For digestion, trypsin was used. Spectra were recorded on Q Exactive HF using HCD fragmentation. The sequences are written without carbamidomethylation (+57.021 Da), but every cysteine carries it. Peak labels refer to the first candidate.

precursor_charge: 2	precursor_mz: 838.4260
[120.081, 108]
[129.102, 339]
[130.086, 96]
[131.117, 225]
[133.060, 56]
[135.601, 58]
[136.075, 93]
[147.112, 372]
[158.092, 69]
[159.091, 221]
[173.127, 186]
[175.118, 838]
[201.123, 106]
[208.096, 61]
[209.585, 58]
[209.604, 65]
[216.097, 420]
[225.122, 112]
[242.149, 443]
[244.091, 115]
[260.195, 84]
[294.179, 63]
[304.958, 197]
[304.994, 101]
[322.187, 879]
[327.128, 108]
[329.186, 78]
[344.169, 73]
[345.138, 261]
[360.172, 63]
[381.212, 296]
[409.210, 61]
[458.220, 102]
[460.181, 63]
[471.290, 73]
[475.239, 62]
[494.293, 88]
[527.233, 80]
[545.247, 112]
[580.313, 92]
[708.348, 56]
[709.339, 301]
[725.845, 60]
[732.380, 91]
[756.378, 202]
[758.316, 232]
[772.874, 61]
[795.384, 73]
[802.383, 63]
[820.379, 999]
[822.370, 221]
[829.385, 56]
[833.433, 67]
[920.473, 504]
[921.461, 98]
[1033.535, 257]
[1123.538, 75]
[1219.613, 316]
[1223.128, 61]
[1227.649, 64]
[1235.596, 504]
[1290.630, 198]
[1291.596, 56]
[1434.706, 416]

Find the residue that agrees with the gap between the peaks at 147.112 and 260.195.
The residue matching the gap of 113.083 is leucine or isoleucine (L/I), residue mass 113.084.

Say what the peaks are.
147.112 (y1), 260.195 (y2), 732.380 (y6), 833.433 (y7), 920.473 (y8), 1033.535 (y9), 1219.613 (y11), 1290.630 (y12), 1434.706 (y14), 242.149 (b2), 756.378 (b8), 129.102 (y1-H2O), 130.086 (y1-NH3), 709.339 (y14-NH3 2+), 772.874 (y15-H2O 2+), 225.122 (b2-NH3), 216.097 (int GSA), 327.128 (int SQE-H2O), 345.138 (int SQE)

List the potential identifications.
* IQGSAGEISTSQEQLK | 0.99

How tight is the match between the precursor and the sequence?
The expected m/z is 838.4285, making the error -3.0 ppm.

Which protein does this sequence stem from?
NFX1-type zinc finger-containing protein 1 (Znfx1, Q8R151), residues 1642 to 1657.

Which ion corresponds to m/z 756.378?
The m/z 756.378 peak is b8, meaning the first 8 residues (IQGSAGEI), charge 1+.